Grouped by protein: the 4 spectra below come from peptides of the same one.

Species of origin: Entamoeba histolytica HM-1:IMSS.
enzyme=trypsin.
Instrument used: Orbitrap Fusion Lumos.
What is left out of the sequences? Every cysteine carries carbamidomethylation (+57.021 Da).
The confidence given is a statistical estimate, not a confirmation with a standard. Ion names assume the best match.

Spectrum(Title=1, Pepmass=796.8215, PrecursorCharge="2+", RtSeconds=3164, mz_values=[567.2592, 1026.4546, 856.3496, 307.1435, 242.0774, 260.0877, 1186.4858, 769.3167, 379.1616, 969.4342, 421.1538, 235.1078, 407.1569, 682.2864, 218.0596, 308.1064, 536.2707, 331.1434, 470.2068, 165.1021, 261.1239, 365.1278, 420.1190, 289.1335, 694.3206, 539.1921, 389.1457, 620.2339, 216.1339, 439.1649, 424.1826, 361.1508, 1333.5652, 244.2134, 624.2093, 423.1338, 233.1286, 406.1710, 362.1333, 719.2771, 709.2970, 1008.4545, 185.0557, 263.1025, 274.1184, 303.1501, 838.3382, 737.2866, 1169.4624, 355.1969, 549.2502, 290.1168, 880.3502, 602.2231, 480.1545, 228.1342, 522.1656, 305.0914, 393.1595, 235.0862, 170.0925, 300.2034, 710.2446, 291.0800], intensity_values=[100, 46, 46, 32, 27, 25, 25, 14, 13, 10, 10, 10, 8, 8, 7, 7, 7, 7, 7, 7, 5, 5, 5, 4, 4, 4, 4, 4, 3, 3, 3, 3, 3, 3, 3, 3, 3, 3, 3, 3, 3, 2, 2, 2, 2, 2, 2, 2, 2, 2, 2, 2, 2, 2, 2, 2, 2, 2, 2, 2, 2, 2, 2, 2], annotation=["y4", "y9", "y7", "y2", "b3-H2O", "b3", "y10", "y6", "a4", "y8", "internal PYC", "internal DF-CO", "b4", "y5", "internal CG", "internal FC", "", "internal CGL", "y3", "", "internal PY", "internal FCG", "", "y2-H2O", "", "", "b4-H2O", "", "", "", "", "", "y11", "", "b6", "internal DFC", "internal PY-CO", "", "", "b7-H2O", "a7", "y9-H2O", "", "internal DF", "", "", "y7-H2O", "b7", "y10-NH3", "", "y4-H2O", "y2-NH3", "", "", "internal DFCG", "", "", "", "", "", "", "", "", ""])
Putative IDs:
* GSDFCGLSSDPYCK: almost certain

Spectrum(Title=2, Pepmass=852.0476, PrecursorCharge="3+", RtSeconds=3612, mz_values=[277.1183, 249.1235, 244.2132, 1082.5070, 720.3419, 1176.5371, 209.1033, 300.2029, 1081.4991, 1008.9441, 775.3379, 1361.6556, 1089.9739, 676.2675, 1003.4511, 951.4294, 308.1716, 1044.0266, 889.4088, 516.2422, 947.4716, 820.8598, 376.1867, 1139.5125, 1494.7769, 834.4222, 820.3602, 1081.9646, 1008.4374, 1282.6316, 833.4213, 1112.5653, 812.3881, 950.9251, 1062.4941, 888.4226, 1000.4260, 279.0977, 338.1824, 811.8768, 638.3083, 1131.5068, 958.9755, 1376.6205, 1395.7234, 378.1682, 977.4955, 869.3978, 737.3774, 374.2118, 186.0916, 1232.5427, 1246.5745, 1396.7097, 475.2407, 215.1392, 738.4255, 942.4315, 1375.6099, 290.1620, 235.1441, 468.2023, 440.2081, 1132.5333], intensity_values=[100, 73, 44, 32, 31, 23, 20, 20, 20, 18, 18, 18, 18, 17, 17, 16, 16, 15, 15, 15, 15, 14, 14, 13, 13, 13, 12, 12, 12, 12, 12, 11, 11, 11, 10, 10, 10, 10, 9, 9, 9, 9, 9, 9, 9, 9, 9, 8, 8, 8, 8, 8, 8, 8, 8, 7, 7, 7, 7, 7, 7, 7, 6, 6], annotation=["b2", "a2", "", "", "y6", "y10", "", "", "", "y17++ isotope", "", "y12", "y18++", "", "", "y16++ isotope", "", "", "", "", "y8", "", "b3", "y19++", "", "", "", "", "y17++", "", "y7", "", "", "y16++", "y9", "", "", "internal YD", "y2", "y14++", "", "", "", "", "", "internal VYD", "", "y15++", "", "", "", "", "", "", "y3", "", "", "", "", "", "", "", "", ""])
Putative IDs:
* FEVYDYDNFGKNDNLGSTHYR: almost certain

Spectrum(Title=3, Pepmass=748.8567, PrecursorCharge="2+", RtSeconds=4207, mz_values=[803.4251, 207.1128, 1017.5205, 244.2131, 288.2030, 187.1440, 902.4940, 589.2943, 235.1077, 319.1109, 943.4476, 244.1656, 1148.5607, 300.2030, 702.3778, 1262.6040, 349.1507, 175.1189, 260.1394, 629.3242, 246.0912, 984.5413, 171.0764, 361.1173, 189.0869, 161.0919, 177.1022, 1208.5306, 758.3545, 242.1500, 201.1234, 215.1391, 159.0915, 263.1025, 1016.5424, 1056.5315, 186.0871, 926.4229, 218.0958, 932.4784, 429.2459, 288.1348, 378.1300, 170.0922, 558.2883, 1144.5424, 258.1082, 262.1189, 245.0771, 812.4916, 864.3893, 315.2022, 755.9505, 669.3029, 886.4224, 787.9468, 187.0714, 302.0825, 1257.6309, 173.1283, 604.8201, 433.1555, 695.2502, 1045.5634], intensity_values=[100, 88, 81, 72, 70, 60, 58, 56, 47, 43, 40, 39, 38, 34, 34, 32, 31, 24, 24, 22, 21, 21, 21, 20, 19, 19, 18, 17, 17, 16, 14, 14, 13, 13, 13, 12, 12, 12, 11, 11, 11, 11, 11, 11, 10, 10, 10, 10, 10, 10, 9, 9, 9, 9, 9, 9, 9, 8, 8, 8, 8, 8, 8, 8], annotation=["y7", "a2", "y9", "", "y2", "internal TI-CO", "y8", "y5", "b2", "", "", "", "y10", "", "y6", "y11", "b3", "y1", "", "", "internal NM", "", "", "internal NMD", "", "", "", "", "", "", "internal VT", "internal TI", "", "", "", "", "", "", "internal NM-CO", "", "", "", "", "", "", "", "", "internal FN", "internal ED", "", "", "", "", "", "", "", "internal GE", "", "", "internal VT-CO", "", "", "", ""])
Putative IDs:
* SFNMDVTIGEDLR: almost certain

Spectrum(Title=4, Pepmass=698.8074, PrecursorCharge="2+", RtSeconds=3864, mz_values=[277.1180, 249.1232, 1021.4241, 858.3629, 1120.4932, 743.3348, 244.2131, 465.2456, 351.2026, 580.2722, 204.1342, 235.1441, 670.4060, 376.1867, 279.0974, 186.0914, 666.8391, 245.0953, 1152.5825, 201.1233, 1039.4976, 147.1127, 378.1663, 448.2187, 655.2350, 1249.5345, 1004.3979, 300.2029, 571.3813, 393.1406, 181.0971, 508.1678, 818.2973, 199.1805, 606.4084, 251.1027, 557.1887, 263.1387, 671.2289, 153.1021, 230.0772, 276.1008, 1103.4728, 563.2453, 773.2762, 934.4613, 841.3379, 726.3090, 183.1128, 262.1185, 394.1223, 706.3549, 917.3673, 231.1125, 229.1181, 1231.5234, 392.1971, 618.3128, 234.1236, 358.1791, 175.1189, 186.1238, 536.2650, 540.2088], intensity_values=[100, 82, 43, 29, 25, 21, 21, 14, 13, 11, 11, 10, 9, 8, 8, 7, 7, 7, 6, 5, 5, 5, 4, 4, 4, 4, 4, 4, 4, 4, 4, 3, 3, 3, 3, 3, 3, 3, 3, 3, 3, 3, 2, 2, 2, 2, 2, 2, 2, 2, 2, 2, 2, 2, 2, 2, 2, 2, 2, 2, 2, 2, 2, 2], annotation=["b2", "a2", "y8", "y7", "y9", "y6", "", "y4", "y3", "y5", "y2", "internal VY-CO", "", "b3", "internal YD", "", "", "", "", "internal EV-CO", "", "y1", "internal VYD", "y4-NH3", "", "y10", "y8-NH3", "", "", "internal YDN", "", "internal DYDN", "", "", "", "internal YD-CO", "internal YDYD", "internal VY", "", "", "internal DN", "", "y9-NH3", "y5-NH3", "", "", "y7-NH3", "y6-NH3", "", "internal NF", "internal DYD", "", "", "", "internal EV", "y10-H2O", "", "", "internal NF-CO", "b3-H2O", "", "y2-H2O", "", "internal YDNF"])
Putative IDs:
* FEVYDYDNFGK: almost certain

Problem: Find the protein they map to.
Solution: C2 domain containing protein (EHI_059860, C4M344).

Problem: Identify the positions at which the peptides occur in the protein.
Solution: GSDFCGLSSDPYCK (16-29), SFNMDVTIGEDLR (53-65), FEVYDYDNFGK (66-76), FEVYDYDNFGKNDNLGSTHYR (66-86).

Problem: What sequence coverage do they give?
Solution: 48 of 208 residues, which is 23%.